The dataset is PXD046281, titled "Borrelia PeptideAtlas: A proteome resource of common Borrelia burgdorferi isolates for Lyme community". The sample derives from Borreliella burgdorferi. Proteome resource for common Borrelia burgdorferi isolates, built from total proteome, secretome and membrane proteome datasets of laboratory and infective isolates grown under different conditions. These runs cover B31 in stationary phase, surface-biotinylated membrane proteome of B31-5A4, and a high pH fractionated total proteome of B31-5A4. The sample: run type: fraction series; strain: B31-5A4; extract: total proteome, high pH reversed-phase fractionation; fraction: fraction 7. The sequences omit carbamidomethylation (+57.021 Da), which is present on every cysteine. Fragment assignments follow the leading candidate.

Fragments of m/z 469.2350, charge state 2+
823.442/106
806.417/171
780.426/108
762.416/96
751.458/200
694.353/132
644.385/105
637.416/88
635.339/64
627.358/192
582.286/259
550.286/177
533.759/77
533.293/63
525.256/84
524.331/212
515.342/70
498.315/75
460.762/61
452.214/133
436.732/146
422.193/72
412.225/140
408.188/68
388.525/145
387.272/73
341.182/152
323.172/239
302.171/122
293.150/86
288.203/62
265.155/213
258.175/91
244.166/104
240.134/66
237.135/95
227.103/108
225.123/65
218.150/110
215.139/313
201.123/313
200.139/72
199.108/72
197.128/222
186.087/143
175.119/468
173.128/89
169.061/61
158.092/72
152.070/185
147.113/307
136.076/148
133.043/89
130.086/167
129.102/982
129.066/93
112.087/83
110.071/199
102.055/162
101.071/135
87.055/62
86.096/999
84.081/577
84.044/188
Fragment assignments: nothing assigned
Best candidate: unknown
Measured neutral mass: 936.455 Da